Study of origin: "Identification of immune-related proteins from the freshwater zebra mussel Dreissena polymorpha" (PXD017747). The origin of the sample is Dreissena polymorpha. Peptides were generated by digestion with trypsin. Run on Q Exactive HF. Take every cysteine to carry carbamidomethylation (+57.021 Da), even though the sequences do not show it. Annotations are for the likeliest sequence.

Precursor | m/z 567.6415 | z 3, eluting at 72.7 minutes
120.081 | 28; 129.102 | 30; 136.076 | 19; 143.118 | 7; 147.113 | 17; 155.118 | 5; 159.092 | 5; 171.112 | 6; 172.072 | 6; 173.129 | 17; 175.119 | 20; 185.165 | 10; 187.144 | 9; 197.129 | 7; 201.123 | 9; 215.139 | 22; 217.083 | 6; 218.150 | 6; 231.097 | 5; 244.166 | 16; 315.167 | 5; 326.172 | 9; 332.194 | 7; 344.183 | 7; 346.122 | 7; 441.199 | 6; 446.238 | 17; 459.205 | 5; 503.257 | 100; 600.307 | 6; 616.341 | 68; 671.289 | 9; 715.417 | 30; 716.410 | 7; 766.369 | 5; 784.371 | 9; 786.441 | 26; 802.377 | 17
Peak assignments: 147.11 y1 +K; 218.15 y2 +A; 332.19 y3 +N; 446.24 y4 +N; 503.26 y5 +G; 616.34 y6 +I; 715.42 y7 +V; 786.44 y8 +A; 215.14 b2 +IT; 344.18 b3 +E; 802.38 b7; 129.10 y1-H2O; 201.12 y2-NH3; 315.17 y3-NH3; 197.13 b2-H2O; 326.17 b3-H2O; 784.37 b7-H2O; 187.14 a2; 143.12 AV-CO internal; 171.11 AV internal; 172.07 GN internal; 217.08 SE internal; 231.10 TE internal; 346.12 SEE internal; 459.21 ELSE internal
Suggested sequence: ITELSEELAVIGNNAK
How sure: 0.99
Calculated monoisotopic mass: 1699.8992 Da; Precursor error: +2.0 ppm; Intensity explained: 74%; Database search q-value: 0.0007; Protein: Tropomyosin (DPMN_114642, A0A9D4QRY0); Location: 190-205; Taxon: Dreissena polymorpha; Observed mass: 1699.903 Da